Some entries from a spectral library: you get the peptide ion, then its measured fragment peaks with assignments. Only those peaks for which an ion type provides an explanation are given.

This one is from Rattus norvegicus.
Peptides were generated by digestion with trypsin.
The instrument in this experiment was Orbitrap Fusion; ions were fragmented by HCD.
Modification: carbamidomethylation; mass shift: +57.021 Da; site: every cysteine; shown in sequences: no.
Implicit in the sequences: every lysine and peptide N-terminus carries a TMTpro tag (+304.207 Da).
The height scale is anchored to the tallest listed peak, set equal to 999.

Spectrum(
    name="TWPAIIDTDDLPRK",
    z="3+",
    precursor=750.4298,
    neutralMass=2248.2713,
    mz=np.array([141.102, 159.092, 169.097, 254.161, 282.181, 305.215, 344.227, 352.741, 355.177, 378.268, 406.262, 409.283, 451.320, 466.797, 510.292, 564.347, 574.331, 592.342, 687.450, 704.475, 732.437, 760.432, 800.532, 817.559, 829.477, 829.978, 873.517, 932.586, 1148.660, 1263.688, 1376.772, 1489.857, 1657.945]),
    height=np.array([94, 247, 269, 94, 221, 495, 102, 98, 165, 227, 999, 585, 690, 302, 99, 334, 204, 522, 241, 176, 114, 438, 105, 704, 140, 229, 203, 304, 246, 153, 262, 94, 426]),
    annotation=["PA-CO internal", "imm W", "PA internal", "PR internal", "PAI internal", "tag ion", "y3-NH3^2+", "y3^2+", "WPA internal", "a1", "b1", "y4^2+", "y1", "y5^2+", "PAIID internal", "a2", "b2-H2O", "b2", "y3-NH3", "y3", "a4", "b4", "y4-NH3", "y4", "y12^2+", "y12^2+ isotope", "b5", "y5", "y7", "y8", "y9", "y10", "y12"]
)
Posterior probability: 99%

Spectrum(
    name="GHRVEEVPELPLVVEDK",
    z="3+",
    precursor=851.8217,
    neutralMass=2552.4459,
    mz=np.array([183.149, 211.144, 227.103, 305.215, 310.213, 340.187, 362.236, 451.320, 506.779, 556.313, 566.347, 604.839, 669.362, 677.380, 695.390, 725.903, 774.429, 794.459, 893.526, 1012.548, 1094.594, 1103.664, 1111.617, 1309.716, 1337.714, 1422.801, 1450.796]),
    height=np.array([491, 650, 276, 344, 299, 185, 72, 999, 274, 185, 523, 160, 666, 181, 354, 486, 204, 712, 230, 253, 78, 128, 238, 233, 513, 198, 195]),
    annotation=["LP-CO internal", "LP internal", "PE internal", "tag ion", "PLV internal", "PEL internal", "b1", "y1", "b6^2+", "b7^2+", "y2", "b8^2+", "b9^2+", "y3-H2O", "y3", "b10^2+", "b11^2+", "y4", "y5", "b6", "b7-NH3", "y7", "b7", "a9", "b9", "a10", "b10"]
)
Posterior probability: 99%

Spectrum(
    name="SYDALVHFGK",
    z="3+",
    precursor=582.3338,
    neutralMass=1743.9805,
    mz=np.array([120.081, 136.076, 209.139, 237.134, 257.139, 285.134, 305.214, 350.217, 364.251, 384.202, 392.246, 396.738, 451.319, 508.341, 537.298, 545.795, 555.309, 655.409, 670.336, 713.378, 723.363, 741.373, 792.468, 826.463, 854.457, 891.536, 925.532, 953.525]),
    height=np.array([94, 64, 35, 100, 167, 225, 130, 21, 36, 25, 137, 127, 198, 804, 21, 37, 80, 576, 757, 67, 21, 999, 138, 145, 744, 28, 42, 252]),
    annotation=["imm F", "imm Y", "VH-CO internal", "VH internal", "HF-CO internal", "HF internal", "tag ion", "LVH internal", "a1", "VHF internal", "b1", "y4^2+", "y1", "y2", "b2-H2O", "b7^2+", "b2", "y3", "b3", "a4", "b4-H2O", "b4", "y4", "a5", "b5", "y5", "a6", "b6"]
)
Posterior probability: 99%

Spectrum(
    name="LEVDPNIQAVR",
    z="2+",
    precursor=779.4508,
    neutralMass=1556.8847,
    mz=np.array([158.093, 175.119, 212.103, 257.161, 299.171, 305.214, 325.187, 328.198, 345.225, 390.304, 418.299, 453.246, 456.257, 473.283, 524.283, 547.342, 586.368, 623.351, 646.410, 683.384, 743.427, 761.437, 797.463, 972.533, 1011.558, 1140.601]),
    height=np.array([20, 92, 71, 13, 10, 52, 47, 13, 19, 49, 85, 32, 15, 16, 38, 79, 13, 18, 42, 15, 11, 182, 999, 39, 15, 14]),
    annotation=["y1-NH3", "y1", "PN internal", "y2-NH3", "QAV internal", "tag ion", "PNI internal", "y3-NH3", "y3", "a1", "b1", "PNIQ internal", "y4-NH3", "y4", "PNIQA internal", "b2", "y5", "PNIQAV internal", "b3", "y6-NH3", "b4-H2O", "b4", "y7", "b6", "y9", "y10"]
)
Posterior probability: 99%